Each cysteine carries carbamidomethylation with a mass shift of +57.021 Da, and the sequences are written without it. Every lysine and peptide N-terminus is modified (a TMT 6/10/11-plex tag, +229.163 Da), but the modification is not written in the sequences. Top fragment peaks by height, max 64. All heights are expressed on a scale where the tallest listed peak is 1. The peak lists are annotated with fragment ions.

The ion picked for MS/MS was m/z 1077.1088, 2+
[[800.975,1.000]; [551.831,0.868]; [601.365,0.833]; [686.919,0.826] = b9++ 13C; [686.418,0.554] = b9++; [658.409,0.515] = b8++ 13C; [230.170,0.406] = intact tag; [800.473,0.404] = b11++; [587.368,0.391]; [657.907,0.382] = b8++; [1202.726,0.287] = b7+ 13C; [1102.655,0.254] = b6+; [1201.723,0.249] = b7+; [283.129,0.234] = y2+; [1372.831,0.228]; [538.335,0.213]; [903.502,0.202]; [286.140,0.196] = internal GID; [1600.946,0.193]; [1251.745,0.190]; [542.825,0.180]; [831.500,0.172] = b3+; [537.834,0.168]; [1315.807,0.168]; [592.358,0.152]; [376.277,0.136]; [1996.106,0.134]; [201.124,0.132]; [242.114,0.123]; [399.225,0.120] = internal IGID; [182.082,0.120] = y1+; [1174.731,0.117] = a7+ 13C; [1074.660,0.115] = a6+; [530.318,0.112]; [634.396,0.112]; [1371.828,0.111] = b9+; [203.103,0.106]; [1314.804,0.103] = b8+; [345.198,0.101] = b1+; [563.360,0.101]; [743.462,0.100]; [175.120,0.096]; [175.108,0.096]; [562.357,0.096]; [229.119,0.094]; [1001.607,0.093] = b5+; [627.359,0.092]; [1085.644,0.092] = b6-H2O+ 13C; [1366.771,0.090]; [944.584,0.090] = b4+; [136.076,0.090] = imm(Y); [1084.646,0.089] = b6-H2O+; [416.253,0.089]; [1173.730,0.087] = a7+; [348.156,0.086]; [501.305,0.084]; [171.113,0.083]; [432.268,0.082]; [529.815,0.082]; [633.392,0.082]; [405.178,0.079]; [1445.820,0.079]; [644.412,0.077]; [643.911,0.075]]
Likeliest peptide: DKELGTVIGIDLGTTY (confident, 99%)
Modified residues: only the fixed ones
Formula: C91[13C]8H163N19[15N]2O31
Calculated monoisotopic mass: 2152.2033 Da
Precursor mass error: -0.1 ppm
Explained intensity: 44%
Cleavages seen: 11 of 15
Protein match: Endoplasmic reticulum chaperone BiP (Hsc70-3, P29844)
Position in protein: 25-40
Measured neutral mass: 2152.203 Da
Peptide ends: one end was not made by the enzyme

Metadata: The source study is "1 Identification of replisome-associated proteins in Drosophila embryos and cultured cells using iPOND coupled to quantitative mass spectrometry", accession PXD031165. organism=Drosophila melanogaster. Sample details: extract: iPOND streptavidin pull-down of EdU-labelled nascent chromatin; multiplexed conditions: EdU pulse and thymidine chase replicates. Protease: trypsin. The technique used to fragment the peptides was HCD.